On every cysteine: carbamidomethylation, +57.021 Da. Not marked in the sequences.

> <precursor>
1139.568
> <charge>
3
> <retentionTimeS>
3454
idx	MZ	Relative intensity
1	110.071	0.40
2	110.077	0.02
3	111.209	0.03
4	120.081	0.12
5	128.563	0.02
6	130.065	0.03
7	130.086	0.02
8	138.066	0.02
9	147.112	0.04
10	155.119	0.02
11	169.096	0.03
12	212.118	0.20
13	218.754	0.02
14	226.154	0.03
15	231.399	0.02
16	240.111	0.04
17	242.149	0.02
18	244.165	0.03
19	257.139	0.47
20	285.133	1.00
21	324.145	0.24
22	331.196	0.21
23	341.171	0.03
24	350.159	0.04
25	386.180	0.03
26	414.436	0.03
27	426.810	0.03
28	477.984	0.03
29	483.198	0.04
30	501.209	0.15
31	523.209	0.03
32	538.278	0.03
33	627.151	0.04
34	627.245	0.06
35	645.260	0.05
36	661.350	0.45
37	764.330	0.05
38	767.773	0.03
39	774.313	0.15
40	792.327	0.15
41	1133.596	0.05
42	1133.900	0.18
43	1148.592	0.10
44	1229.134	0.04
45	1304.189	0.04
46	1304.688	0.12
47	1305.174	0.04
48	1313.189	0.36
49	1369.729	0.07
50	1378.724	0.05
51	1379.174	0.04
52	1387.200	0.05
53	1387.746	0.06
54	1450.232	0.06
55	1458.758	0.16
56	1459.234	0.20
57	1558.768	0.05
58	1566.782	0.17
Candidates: {"HFTDGSFPAGFVLQLFSHTQLRGPDSKDSPK": 0.90}
Molecular formula: C155H230N42O46; Protein match: Spindlin interactor and repressor of chromatin-binding protein (SPINDOC, Q9BUA3); Residues: 264-294; Precursor neutral mass: 3415.682 Da; Stretches of unproven order: H1-F2, G5-S6, P8-A9, G10-D25, S26-D28
Annotated peaks: 147.112 y1; 244.165 y2; 331.196 y3; 661.350 y6; 1229.134 y22 2+; 1313.189 y24 2+; 1458.758 y27 2+; 1566.782 y29 2+; 285.133 b2; 386.180 b3; 501.209 b4; 645.260 b6; 792.327 b7; 130.086 y1-NH3; 226.154 y2-H2O; 1304.189 y24-H2O 2+; 1450.232 y27-NH3 2+; 483.198 b4-H2O; 627.245 b6-H2O; 774.313 b7-H2O; 257.139 a2; 764.330 a7; 1133.900 prec-NH3 3+; 169.096 internal PA; 242.149 internal LQ; 110.071 immonium H; 120.081 immonium F; 1304.688 y24-H2O 2+ isotope

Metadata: The sample was obtained from Homo sapiens. Peptides were generated by digestion with trypsin. Method used for fragmentation: HCD.